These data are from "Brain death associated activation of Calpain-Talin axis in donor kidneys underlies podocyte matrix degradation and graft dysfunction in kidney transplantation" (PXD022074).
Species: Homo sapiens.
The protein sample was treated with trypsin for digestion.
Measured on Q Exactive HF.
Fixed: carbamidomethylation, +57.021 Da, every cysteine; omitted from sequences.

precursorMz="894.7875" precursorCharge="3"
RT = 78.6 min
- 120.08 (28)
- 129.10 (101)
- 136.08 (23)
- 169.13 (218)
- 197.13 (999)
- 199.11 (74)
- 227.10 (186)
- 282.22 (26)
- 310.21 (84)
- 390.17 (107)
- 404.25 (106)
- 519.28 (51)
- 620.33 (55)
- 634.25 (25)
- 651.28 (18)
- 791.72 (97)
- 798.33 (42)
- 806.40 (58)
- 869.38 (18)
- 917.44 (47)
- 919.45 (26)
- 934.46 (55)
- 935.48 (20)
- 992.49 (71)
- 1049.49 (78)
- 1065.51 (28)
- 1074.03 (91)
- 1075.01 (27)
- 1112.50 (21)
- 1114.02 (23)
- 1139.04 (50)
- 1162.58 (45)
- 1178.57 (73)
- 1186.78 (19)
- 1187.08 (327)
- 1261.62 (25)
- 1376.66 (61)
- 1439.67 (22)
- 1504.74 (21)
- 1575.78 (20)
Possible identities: {"[+26.0157]-LGIPEYFNFAKDVLDQWTDKEK": "fairly confident"}
Modified residues: an acetaldehyde adduct on the N-terminus; Theoretical neutral mass: 2681.3377 Da; Precursor mass error: +1.1 ppm; Matched intensity: 92%; Backbone bonds with an ion: 15 of 21; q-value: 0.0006; Protein: Acyl-coenzyme A synthetase ACSM3, mitochondrial (ACSM3, Q53FZ2); Position in protein: 52-73; Taxon: Homo sapiens; Precursor neutral mass: 2681.341 Da; Order not fixed by the main ion series: L1-G2, P4-E5, F7-F9, K20-K22
Peak annotations: [(120.08, "immonium F"), (129.10, "y1-H2O"), (136.08, "immonium Y"), (169.13, "a2"), (197.13, "b2"), (199.11, "int(PE-CO)"), (227.10, "int(PE)"), (282.22, "a3"), (310.21, "b3"), (390.17, "int(PEY)"), (404.25, "y3"), (519.28, "y4"), (620.33, "y5"), (651.28, "int(PEYFN)"), (791.72, "y19+++"), (806.40, "y6"), (917.44, "y7-NH3"), (934.46, "y7"), (992.49, "y16++"), (1049.49, "y8"), (1065.51, "y17-NH3++"), (1074.03, "y17++"), (1162.58, "y9"), (1178.57, "b10"), (1187.08, "y19++"), (1261.62, "y10"), (1376.66, "y11"), (1504.74, "y12"), (1575.78, "y13")]